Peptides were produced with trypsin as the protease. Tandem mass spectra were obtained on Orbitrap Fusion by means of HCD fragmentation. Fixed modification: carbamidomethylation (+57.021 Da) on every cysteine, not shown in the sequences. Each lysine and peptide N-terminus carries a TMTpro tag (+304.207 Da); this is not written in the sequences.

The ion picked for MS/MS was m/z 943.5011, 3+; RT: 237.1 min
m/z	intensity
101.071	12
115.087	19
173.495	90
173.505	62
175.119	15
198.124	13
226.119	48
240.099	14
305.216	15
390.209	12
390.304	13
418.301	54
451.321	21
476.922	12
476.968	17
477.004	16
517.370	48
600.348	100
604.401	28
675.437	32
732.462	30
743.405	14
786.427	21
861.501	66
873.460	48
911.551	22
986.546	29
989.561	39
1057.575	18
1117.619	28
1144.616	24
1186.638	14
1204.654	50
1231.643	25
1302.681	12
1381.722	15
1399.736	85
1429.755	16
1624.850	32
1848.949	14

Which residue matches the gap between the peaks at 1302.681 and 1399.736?
The spacing of 97.055 matches proline (P), whose residue mass is 97.053.

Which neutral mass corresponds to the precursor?
Mass (neutral) 2827.481 Da, computed as (m/z − 1.00728) × 3.

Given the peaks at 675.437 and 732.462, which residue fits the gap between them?
Gap of 57.025 observed, consistent with residue mass 57.021 for glycine (G).

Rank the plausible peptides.
  IVSAGEQQSPQPASSALSWPITGGR (near certain)

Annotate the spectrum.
[(101.071, "Imm-Q"), (175.119, "y(1)"), (198.124, "internal PQ-CO"), (226.119, "internal PQ"), (305.216, "intact tag"), (390.209, "y(4)"), (390.304, "a(1)"), (418.301, "b(1)"), (517.370, "b(2)"), (600.348, "y(6)"), (604.401, "b(3)"), (675.437, "b(4)"), (732.462, "b(5)"), (786.427, "y(7)"), (861.501, "b(6)"), (873.460, "y(8)"), (986.546, "y(9)"), (989.561, "b(7)"), (1057.575, "y(10)"), (1117.619, "b(8)"), (1144.616, "y(11)"), (1186.638, "b(9)-H2O"), (1204.654, "b(9)"), (1231.643, "y(12)"), (1302.681, "y(13)"), (1381.722, "y(14)-H2O"), (1399.736, "y(14)"), (1429.755, "b(11)"), (1624.850, "y(16)")]

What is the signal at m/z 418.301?
The peak at m/z 418.301 is assigned to b(1), which represents the first residue (I), charge 1+.